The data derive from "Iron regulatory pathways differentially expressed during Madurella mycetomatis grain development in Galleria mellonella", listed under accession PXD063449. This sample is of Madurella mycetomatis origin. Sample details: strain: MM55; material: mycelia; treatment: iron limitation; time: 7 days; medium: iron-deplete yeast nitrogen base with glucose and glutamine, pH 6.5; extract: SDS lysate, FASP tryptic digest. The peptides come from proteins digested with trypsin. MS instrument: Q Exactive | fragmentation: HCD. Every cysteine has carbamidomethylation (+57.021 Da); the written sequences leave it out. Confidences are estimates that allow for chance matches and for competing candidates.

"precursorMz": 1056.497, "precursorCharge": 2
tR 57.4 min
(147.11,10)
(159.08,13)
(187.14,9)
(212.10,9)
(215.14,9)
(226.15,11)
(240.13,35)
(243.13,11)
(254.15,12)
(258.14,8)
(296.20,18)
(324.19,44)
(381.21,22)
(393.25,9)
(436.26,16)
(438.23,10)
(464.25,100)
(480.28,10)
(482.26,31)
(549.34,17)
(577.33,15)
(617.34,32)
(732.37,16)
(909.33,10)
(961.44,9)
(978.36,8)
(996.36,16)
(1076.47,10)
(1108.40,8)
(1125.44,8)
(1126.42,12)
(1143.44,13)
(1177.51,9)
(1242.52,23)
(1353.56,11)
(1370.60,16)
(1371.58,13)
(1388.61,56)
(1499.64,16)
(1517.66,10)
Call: (pyro)-QLVGTIEPNTDNDDHSFVK [99%]
Modifications: cyclisation to pyroglutamate on the N-terminus; Chemical formula: C91H138N24O34; Bond coverage: 13 of 18; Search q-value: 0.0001; Measured neutral mass: 2110.979 Da; Residues the ladder does not order: Q1-V3, P8-N9, N12-D13, F17-V18
Identified fragments:
* 147.11 = y1 +K
* 393.25 = y3 +FV
* 480.28 = y4 +S
* 617.34 = y5 +H
* 732.37 = y6 +D
* 961.44 = y8 +ND
* 1076.47 = y9 +D
* 1177.51 = y10 +T
* 1388.61 = y12 +PN
* 1517.66 = y13 +E
* 324.19 = b3 +(pyro)-QLV
* 381.21 = b4 +G
* 482.26 = b5 +T
* 1370.60 = y12-H2O
* 1371.58 = y12-NH3
* 1499.64 = y13-H2O
* 464.25 = b5-H2O
* 577.33 = b6-H2O
* 296.20 = a3
* 159.08 = GT internal
* 187.14 = TI-CO internal
* 212.10 = PN internal
* 215.14 = TI internal
* 240.13 = VGT-H2O internal
* 243.13 = IE internal
* 258.14 = VGT internal